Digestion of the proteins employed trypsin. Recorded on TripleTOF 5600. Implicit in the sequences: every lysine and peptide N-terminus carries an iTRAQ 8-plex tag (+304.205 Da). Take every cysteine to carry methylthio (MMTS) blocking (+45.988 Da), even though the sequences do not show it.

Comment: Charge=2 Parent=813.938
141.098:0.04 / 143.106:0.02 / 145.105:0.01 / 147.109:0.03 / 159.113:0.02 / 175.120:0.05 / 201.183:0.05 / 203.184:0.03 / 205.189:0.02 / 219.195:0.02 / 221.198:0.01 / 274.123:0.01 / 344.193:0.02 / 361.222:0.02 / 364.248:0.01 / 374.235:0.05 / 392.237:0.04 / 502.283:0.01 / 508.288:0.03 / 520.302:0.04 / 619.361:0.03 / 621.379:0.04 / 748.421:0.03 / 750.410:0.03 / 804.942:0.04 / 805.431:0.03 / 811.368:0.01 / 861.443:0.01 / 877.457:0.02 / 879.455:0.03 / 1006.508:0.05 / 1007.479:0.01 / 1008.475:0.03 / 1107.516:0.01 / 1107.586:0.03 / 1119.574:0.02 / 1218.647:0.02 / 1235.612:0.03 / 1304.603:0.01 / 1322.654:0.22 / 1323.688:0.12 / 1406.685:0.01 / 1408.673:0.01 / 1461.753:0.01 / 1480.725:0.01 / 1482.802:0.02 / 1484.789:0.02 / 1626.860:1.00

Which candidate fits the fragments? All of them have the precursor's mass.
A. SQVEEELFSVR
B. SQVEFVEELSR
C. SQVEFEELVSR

A

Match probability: 0.99
Ion assignments:
  175.120 y(1)
  344.193 y(3)-NH3
  361.222 y(3)
  364.248 a(1)
  508.288 y(4)
  520.302 b(2)
  619.361 b(3)
  621.379 y(5)
  748.421 b(4)
  750.410 y(6)
  804.942 precursor-H2O²⁺
  805.431 precursor-NH3²⁺
  861.443 y(7)-H2O
  877.457 b(5)
  879.455 y(7)
  1006.508 b(6)
  1107.586 y(9)
  1119.574 b(7)
  1235.612 y(10)
  1626.860 precursor